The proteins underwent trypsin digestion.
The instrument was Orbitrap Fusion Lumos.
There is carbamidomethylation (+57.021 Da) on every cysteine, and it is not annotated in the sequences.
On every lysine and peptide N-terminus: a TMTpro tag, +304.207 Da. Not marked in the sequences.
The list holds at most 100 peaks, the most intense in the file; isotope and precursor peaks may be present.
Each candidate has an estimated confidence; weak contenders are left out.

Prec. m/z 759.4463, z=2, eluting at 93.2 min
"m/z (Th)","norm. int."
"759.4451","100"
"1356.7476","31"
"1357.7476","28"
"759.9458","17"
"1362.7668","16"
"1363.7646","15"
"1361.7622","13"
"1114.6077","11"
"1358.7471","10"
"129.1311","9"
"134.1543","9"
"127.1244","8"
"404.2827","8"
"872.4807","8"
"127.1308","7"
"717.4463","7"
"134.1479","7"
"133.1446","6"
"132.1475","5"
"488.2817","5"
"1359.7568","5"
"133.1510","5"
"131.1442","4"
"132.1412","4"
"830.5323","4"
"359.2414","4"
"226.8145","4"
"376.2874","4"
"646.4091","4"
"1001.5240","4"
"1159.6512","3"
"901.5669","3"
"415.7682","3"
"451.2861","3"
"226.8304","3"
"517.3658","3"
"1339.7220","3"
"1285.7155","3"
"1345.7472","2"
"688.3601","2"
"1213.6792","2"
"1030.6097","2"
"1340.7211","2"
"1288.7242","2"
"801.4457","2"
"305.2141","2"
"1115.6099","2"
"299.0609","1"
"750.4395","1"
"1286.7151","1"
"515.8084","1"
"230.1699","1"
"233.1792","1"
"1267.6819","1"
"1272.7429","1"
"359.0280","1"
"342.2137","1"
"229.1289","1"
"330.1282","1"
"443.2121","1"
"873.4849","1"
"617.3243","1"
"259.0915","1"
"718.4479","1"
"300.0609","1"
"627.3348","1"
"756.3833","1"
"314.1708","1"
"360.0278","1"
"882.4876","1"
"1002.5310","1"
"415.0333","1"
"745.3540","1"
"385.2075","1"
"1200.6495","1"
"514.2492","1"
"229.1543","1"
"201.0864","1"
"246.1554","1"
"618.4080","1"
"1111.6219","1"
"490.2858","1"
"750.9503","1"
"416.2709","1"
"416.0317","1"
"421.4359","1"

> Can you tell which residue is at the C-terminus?
The residue is arginine (R).

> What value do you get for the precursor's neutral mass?
1516.878 Da, which is the difference m/z − 1.00728 multiplied by 2.

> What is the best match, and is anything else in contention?
VLEALAEELAR - 99%

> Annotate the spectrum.
127.1244: tag reporter
127.1308: tag reporter
129.1311: tag reporter
131.1442: tag reporter
132.1412: tag reporter
132.1475: tag reporter
133.1446: tag reporter
133.1510: tag reporter
134.1479: tag reporter
134.1543: tag reporter
201.0864: internal EA
229.1289: y2-NH3
246.1554: y2
259.0915: internal EE
305.2141: cleaved tag
314.1708: internal LEA
330.1282: internal AEE
342.2137: y3-NH3
359.2414: y3
376.2874: a1
385.2075: internal EALA
404.2827: b1
443.2121: internal LAEE
488.2817: y4
517.3658: b2
617.3243: y5
618.4080: a3
646.4091: b3
688.3601: y6
717.4463: b4
718.4479: b4 iso1
750.4395: p-H2O(2+)
759.4451: p(2+)
759.9458: p(2+) iso1
801.4457: y7
830.5323: b5
872.4807: y8
873.4849: y8 iso1
901.5669: b6
1001.5240: y9
1002.5310: y9 iso1
1030.6097: b7
1114.6077: y10
1115.6099: y10 iso1
1159.6512: b8
1272.7429: b9

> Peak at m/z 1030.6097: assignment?
At m/z 1030.6097 the ion is b7, which denotes the first 7 residues (VLEALAE), charge 1+.

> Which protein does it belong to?
Ribonuclease G (cafA, Q6MGS1), residues 374 to 384.

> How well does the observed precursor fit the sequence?
The deviation from the calculated m/z of 759.4466 is -0.3 ppm.